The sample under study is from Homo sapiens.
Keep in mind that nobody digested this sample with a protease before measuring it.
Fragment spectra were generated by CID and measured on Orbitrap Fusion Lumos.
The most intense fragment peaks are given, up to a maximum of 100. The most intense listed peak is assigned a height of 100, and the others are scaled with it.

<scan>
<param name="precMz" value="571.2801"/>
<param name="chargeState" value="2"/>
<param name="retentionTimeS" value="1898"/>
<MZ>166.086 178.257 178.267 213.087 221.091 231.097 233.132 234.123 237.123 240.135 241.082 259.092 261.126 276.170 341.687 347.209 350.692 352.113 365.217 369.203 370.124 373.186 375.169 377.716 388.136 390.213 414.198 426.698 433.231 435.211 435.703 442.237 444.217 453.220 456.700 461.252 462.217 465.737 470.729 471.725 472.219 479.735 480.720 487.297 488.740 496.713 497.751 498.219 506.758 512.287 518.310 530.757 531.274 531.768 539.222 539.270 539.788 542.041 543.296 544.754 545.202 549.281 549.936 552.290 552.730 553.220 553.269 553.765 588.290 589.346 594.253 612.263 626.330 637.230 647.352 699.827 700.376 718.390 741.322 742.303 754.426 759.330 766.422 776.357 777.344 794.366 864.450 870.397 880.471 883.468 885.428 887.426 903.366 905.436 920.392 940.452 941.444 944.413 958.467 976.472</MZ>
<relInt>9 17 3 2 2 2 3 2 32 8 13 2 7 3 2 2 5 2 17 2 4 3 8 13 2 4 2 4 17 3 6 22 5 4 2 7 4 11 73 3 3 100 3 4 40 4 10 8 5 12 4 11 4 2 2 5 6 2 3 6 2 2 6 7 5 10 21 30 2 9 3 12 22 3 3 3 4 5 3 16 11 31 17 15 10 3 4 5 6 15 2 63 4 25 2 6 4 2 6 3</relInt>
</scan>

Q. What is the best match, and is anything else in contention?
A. EEEKNFKAF
Chance of being right: 0.99

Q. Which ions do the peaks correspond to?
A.
479.735,b8-18(2+)
887.426,b7-18
488.740,b8(2+)
237.123,y2
759.330,b6-18
905.436,b7
626.330,y5
442.237,y7(2+)
433.231,y7-18(2+)
365.217,y3
883.468,y7
241.082,b2-18
377.716,y6(2+)
512.287,y4
612.263,b5-18
754.426,y6
497.751,y8-18(2+)
777.344,b6
166.086,y1
498.219,b4-18
461.252,int(NFKA)
958.467,b8-18
444.217,b7-18(2+)
506.758,y8(2+)
518.310,int(KNFK)
370.124,b3-18
390.213,int(KNF)
453.220,b7(2+)
276.170,int(FK)
976.472,b8
347.209,y3-18
369.203,y6-17(2+)
259.092,b2
231.097,a2
388.136,b3

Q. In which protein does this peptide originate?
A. Large ribosomal subunit protein eL13 (RPL13, P26373), residues 171 to 179.

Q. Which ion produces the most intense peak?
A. The signal at m/z 479.735 is annotated b8-18(2+): the first 8 residues (EEEKNFKA), charge 2+ after loss of water.

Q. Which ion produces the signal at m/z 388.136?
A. For m/z 388.136, the assignment is b3: the first 3 residues (EEE), charge 1+.